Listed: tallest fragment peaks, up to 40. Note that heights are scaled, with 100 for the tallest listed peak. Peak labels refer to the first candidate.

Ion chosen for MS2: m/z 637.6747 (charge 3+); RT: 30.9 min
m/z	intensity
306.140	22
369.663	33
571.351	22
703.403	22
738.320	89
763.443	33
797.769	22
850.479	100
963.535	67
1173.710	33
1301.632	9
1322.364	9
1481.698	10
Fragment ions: 850.479: y7, 738.320: b7, 369.663: b7++, 763.443: y6, 1173.710: y10
Shortlist:
1. HAVSNDNPLLSSFIQLR | 60%

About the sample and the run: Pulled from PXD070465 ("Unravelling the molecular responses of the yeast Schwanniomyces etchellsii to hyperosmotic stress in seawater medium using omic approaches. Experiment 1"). Conditions of this sample: organism: Schwanniomyces etchellsii; strain: CECT 11406; material: yeast cells. Digestion was done with trypsin. Analysis was carried out on TripleTOF 6600+.